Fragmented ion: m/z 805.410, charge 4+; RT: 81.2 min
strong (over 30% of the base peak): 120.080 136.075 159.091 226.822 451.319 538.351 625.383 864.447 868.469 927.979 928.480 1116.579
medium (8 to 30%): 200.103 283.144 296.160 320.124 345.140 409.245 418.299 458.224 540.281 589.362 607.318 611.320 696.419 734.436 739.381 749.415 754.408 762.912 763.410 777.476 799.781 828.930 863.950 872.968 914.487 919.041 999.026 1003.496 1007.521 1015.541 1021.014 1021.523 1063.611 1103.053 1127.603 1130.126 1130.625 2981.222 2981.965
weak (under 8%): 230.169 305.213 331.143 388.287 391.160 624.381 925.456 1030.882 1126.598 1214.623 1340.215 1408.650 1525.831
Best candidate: ATGDIATVHHLPPTLMAQWYFGDASSK[TMTpro]
Certainty: very strong
Modified residues: a TMTpro tag on K27
Intensity explained: 66%
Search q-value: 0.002
Observed mass: 3217.611 Da
Assigned peaks: 451.319: y1 | 538.351: y2 | 625.383: y3 | 696.419: y4 | 868.469: y6 | 1015.541: y7 | 345.140: b4 | 458.224: b5 | 1003.496: b10 | 1116.579: b11 | 607.318: b12²⁺ | 762.912: b15²⁺ | 863.950: b17²⁺ | 927.979: b18²⁺ | 1021.014: b19²⁺ | 200.103: internal AQ | 296.160: internal PPT | 320.124: internal FGD | 331.143: internal MAQ | 391.160: internal FGDA | 409.245: internal LPPT | 540.281: internal PPTLM | 611.320: internal PPTLMA | 120.080: immonium F | 136.075: immonium Y | 159.091: immonium W | 305.213: whole tag | 763.410: b15²⁺ 13C | 864.447: b17²⁺ 13C | 928.480: b18²⁺ 13C | 1021.523: b19²⁺ 13C

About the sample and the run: Proteins were subjected to digestion with trypsin. Instrument used: Orbitrap Fusion Lumos.